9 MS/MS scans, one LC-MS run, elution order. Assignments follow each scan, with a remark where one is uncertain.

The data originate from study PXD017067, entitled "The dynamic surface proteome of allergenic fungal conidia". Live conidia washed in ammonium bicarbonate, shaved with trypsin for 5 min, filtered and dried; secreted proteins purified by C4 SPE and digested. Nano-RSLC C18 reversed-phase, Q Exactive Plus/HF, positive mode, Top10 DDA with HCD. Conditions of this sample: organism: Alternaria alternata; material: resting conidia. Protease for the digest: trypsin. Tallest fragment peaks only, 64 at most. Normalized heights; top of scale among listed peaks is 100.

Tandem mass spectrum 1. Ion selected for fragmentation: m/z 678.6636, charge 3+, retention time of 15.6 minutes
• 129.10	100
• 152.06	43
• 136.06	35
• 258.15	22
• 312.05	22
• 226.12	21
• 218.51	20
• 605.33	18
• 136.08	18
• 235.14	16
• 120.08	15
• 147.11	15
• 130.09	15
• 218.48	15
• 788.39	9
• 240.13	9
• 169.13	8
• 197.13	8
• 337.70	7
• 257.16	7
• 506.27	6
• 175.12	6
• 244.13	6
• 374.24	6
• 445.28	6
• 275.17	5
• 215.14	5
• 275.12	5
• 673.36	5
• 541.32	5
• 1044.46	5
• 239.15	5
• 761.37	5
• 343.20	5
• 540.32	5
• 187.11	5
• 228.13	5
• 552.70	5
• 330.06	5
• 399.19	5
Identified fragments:
ion	m/z
y1	147.11
y2	275.17
y3	374.24
y4	445.28
y6	673.36
y7	788.39
b4	506.27
b5	605.33
y1-H2O	129.10
y1-NH3	130.09
y2-H2O	257.16
y2-NH3	258.15
a2	235.14
internal KDV	343.20
internal PVSD	399.19
imm. Y	136.08
Rank 1: VYKDVPVSDNEDNNAVQK
P(correct): 90%
Explained intensity: 49%
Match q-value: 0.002
Termini: one end was not made by the enzyme
Stretches of unproven order: V1-D4, P6-E11

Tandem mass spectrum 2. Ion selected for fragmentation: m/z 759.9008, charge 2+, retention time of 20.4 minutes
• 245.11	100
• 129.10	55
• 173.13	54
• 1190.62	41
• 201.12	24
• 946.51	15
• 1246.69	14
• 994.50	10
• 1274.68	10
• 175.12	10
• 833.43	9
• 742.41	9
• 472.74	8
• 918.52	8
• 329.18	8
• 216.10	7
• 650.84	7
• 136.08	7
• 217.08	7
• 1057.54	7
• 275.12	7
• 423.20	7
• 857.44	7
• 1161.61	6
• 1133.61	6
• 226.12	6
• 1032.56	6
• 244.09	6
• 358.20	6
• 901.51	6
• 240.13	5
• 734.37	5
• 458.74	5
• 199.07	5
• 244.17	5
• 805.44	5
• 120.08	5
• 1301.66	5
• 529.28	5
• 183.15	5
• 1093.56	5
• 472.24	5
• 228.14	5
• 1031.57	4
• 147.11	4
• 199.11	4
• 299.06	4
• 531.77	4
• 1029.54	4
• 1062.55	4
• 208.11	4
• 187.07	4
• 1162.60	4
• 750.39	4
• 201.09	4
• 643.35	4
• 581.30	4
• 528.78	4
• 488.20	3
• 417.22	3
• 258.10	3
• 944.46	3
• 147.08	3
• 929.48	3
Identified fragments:
ion	m/z
y2	245.11
y3	358.20
y6	742.41
y7	857.44
y8	994.50
y9	1093.56
y10	1190.62
b2	201.12
b3	329.18
b9	1062.55
b9++	531.77
b10	1161.61
b10++	581.30
b11	1274.68
y11-NH3	1301.66
y11-H2O++	650.84
b8-NH3++	458.74
a2	173.13
a10	1133.61
a11	1246.69
internal QP	226.12
internal VQ	228.14
Rank 1: TVQPVHDREVLPE
P(correct): 99%
Explained intensity: 55%
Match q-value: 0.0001
Termini: one end was not made by the enzyme
Stretches of unproven order: T1-V2, R8-E9, P12-E13

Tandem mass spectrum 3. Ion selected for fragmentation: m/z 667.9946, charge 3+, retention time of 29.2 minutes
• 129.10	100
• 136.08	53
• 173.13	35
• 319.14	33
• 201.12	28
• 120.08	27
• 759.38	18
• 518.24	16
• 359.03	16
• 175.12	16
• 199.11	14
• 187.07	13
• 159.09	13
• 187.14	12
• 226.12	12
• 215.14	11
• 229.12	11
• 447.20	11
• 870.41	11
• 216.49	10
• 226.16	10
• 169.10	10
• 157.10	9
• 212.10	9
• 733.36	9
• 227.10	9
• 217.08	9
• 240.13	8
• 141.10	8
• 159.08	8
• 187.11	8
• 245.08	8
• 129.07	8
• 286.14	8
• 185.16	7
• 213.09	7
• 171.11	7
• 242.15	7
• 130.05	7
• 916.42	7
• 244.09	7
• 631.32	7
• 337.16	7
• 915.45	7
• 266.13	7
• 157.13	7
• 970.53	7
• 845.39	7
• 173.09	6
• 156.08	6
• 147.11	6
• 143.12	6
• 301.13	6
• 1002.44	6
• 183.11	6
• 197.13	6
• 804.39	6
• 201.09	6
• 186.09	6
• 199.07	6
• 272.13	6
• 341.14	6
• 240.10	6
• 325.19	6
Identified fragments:
ion	m/z
y2	319.14
y4	447.20
y5	518.24
y6	631.32
y8	759.38
b2	157.10
b3	272.13
b10	1002.44
y2-H2O	301.13
y9-NH3	870.41
a2	129.10
internal GAI	242.15
internal GAH	266.13
internal AGAH	337.16
imm. Y	136.08
Rank 1: GVDNKDQSASIQGAIAGAHY
P(correct): 90%
Explained intensity: 38%
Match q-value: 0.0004
Termini: one end was not made by the enzyme
Stretches of unproven order: G1-V2, N4-S10, I11-Q12, G13-A14, G17-A18, H19-Y20

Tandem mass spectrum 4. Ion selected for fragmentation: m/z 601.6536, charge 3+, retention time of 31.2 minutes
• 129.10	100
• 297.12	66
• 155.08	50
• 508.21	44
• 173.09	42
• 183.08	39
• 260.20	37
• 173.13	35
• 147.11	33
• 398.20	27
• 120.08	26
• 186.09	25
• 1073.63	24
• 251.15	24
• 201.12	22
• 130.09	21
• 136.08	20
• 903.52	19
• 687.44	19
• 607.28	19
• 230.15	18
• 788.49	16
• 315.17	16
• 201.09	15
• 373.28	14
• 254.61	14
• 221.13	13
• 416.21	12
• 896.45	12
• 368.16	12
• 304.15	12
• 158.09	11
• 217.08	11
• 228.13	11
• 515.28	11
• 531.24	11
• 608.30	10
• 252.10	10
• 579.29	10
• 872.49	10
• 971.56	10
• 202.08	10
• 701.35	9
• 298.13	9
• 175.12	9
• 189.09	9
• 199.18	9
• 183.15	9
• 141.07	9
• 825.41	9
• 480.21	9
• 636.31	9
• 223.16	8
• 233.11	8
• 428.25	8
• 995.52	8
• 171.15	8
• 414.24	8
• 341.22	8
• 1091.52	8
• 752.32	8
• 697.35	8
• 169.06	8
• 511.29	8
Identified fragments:
ion	m/z
y1	147.11
y2	260.20
y3	373.28
y6	687.44
y7	788.49
y8	903.52
y10	1073.63
b2	201.09
y1-H2O	129.10
y1-NH3	130.09
b2-H2O	183.08
b3-H2O	297.12
b4-H2O	368.16
a2	173.09
internal SNL	315.17
internal NLI	341.22
internal KGLD	414.24
internal ADTK	416.21
internal SNLI	428.25
Rank 1: EANADTKGLDTSNLIIK
P(correct): 99%
Explained intensity: 45%
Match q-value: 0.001
Termini: one end was not made by the enzyme
Stretches of unproven order: E1-A2, N3-K7, G8-L9, S12-L14

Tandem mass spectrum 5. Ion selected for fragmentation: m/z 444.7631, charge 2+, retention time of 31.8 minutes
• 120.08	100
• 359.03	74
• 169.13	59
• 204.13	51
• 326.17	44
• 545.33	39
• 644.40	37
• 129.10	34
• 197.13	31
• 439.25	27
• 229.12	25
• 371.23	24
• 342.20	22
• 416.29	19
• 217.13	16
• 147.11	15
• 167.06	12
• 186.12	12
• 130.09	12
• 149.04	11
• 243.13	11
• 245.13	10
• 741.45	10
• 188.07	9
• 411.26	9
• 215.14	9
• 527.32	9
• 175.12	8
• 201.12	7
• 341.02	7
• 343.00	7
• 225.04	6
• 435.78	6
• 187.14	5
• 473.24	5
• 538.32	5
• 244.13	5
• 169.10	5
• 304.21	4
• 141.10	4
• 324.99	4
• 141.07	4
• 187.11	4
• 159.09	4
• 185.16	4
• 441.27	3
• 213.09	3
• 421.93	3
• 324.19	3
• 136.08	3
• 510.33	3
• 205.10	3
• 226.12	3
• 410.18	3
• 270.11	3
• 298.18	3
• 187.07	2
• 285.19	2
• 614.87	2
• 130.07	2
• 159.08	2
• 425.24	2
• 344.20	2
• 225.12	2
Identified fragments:
ion	m/z
y1	147.11
y2	204.13
y4	416.29
y5	545.33
y6	644.40
y7	741.45
y7++	371.23
b2	245.13
b3	344.20
b4	473.24
y1-H2O	129.10
y1-NH3	130.09
y2-H2O	186.12
y2-NH3	187.11
y3-H2O	285.19
y5-H2O	527.32
a2	217.13
internal PV-CO	169.13
internal PV	197.13
internal VE-CO	201.12
internal EI-CO	215.14
internal EI-H2O	225.12
internal VE	229.12
internal EI	243.13
internal VEI-H2O	324.19
internal PVE	326.17
internal VEI	342.20
internal PVEI	439.25
internal VEIV	441.27
internal PVEIV	538.32
imm. F	120.08
Rank 1: FPVEIVGK
P(correct): 99%
Explained intensity: 74%
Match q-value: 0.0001
Termini: one end was not made by the enzyme
Stretches of unproven order: I5-V6

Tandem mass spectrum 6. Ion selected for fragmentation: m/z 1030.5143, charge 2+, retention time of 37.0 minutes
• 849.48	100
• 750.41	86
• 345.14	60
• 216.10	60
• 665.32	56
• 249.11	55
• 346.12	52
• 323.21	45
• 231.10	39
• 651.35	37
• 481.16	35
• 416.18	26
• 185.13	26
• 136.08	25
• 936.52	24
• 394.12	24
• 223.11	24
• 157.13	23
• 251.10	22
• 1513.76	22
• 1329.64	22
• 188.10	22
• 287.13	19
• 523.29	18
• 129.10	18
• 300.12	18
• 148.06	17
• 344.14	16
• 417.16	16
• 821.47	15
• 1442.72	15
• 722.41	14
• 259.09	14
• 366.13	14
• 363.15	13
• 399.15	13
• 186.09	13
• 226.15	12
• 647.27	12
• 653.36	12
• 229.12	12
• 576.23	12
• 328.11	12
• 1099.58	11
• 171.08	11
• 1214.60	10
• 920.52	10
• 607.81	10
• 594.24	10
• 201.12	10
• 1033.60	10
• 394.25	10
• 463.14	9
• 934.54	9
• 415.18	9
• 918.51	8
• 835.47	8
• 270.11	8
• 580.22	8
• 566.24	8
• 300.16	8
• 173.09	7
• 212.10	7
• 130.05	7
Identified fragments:
ion	m/z
y1	148.06
y2	249.11
y3	363.15
b2	185.13
b8	835.47
b9	934.54
b10	1033.60
b14	1513.76
y1-H2O	130.05
y2-H2O	231.10
y3-H2O	345.14
y3-NH3	346.12
y4-H2O	416.18
y4-NH3	417.16
a2	157.13
internal ANT	287.13
internal DLA	300.16
internal PPK	323.21
internal DDL	344.14
internal SYD	366.13
internal YDD	394.12
internal APPK	394.25
internal DDLA	415.18
internal SYDD	481.16
internal PPKAE	523.29
internal PPKAEQ	651.35
internal PKAEQV	653.36
imm. Y	136.08
Rank 1: IAPPKAEQVVSYDDLANTE
P(correct): 90%
Explained intensity: 48%
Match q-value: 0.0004
Termini: one end was not made by the enzyme
Stretches of unproven order: I1-A2, P3-Q8, S11-D14, L15-A16

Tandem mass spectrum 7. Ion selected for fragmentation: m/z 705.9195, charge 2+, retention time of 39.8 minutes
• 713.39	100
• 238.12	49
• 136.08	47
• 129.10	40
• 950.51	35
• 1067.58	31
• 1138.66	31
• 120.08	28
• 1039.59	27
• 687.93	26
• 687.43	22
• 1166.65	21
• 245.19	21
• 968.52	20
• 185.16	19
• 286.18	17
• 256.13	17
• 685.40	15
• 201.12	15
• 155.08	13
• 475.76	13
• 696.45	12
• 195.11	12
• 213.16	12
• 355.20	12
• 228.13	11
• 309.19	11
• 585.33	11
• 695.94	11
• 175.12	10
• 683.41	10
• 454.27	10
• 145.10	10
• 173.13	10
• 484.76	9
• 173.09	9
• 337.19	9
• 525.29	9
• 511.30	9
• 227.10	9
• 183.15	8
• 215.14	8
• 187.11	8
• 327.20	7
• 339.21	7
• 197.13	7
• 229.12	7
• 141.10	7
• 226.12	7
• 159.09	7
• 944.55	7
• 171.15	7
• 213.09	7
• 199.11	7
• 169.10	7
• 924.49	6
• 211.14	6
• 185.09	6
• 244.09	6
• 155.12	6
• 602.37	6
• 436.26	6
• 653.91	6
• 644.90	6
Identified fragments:
ion	m/z
y2	245.19
b5	585.33
b6	713.39
b9	968.52
b9++	484.76
b10	1067.58
b11	1166.65
b9-H2O	950.51
b9-H2O++	475.76
b10-H2O++	525.29
a6	685.40
a10	1039.59
a11	1138.66
internal PGT-H2O	238.12
internal PGT	256.13
internal PGTV	355.20
internal PGTVV	454.27
Rank 1: VRESLQPGTVVIL
P(correct): 80%

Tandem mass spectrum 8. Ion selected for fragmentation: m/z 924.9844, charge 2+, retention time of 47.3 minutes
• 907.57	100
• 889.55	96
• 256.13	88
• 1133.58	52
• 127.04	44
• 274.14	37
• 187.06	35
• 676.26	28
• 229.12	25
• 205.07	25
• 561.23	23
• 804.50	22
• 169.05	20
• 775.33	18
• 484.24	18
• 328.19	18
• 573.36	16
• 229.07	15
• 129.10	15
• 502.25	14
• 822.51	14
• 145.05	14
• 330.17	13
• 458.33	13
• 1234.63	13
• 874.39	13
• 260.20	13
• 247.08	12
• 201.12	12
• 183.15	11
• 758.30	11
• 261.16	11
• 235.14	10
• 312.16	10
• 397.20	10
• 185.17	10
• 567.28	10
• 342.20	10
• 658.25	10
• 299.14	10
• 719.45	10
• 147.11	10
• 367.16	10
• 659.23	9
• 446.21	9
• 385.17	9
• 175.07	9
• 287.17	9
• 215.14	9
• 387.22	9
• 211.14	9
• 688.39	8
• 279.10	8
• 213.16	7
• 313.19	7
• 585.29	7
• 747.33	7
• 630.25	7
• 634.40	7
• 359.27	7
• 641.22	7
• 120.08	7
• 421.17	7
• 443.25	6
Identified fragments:
ion	m/z
y1	147.11
y2	260.20
y4	458.33
y5	573.36
y6	688.39
y10	1133.58
y11	1234.63
b2	175.07
b3	274.14
b4	387.22
b5	502.25
y1-H2O	129.10
b3-H2O	256.13
b5-H2O	484.24
internal PSN	299.14
internal DLT-H2O	312.16
internal VID	328.19
internal DLT	330.17
internal IDL	342.20
internal IDLT	443.25
internal PSNF	446.21
internal PSNFD	561.23
internal PSNFDD	676.26
imm. F	120.08
Rank 1: SSVIDLTPSNFDDVVLK
P(correct): 99%
Explained intensity: 40%
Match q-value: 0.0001
Termini: one end was not made by the enzyme
Stretches of unproven order: P8-F11

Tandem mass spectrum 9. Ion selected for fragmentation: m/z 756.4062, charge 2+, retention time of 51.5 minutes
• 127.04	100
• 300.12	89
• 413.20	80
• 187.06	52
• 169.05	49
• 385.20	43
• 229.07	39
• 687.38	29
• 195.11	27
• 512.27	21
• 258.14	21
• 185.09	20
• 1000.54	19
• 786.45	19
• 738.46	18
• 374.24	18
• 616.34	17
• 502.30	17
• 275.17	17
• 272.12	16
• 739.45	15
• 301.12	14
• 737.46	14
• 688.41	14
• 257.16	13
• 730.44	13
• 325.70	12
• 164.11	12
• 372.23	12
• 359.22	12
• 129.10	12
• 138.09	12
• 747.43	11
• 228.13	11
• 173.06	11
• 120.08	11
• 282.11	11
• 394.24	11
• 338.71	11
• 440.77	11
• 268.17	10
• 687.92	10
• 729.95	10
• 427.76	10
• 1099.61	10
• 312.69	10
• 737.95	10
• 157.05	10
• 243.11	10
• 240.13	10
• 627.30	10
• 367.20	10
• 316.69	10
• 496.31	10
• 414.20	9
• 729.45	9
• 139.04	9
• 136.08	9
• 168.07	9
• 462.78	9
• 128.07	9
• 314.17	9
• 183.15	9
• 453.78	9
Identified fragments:
ion	m/z
y2	275.17
y3	374.24
y5	502.30
y6	616.34
y7	687.38
y8	786.45
y10	1000.54
y11	1099.61
b1	128.07
b2	185.09
b3	300.12
b4	413.20
b5	512.27
b6	627.30
y1-H2O	129.10
y2-H2O	257.16
y2-NH3	258.14
b3-H2O	282.11
a3	272.12
internal GAV	228.13
internal ANG	243.11
internal VDV	314.17
Rank 1: (+27.99)-VGDIVDVVANGAVQK
P(correct): 90%
Explained intensity: 40%
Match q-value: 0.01
Stretches of unproven order: G11-A12, Q14-K15